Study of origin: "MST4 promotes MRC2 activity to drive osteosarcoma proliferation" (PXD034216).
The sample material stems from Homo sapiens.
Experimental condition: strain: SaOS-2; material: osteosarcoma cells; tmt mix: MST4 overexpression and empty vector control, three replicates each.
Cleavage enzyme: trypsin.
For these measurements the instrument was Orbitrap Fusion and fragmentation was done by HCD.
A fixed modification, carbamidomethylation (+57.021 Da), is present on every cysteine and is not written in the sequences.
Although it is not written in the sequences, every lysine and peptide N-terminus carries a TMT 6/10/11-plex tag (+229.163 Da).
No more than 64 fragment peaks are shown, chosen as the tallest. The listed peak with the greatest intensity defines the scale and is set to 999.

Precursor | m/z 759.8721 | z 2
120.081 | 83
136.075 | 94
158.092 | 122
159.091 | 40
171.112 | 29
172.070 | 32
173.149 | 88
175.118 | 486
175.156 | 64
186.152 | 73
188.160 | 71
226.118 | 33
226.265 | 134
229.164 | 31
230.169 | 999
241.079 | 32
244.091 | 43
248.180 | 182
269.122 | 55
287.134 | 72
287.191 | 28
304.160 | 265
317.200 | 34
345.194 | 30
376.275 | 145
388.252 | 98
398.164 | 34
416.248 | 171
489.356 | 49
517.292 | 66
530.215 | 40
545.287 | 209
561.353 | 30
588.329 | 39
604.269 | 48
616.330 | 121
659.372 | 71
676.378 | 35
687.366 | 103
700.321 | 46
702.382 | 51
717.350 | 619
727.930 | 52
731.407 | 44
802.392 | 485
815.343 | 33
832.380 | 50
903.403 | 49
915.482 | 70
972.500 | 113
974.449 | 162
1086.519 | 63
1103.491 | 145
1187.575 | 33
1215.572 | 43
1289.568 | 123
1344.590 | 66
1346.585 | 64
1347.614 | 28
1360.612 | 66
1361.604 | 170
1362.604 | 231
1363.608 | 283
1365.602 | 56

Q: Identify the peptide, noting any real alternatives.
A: WEAADLGNEER
Estimated confidence: 99%

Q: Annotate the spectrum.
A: [(158.092, "y1-NH3"), (159.091, "immonium W"), (171.112, "int LG"), (172.070, "int GN"), (175.118, "y1"), (230.169, "intact tag"), (244.091, "int NE"), (287.134, "y2-NH3"), (304.160, "y2"), (388.252, "a1"), (416.248, "b1"), (517.292, "a2"), (530.215, "y4-NH3"), (545.287, "b2"), (588.329, "a3"), (604.269, "y5"), (616.330, "b3"), (659.372, "a4"), (687.366, "b4"), (700.321, "y6-NH3"), (717.350, "y6"), (802.392, "b5"), (815.343, "y7-NH3"), (832.380, "y7"), (903.403, "y8"), (915.482, "b6"), (972.500, "b7"), (974.449, "y9"), (1103.491, "y10"), (1215.572, "b9")]

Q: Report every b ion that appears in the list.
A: b1, b2, b3, b4, b5, b6, b7 and b9.

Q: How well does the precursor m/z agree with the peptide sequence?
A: Calculated m/z 759.8729 implies an error of -1.1 ppm.

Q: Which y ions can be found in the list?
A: y1, y2, y5, y6, y7, y8, y9 and y10.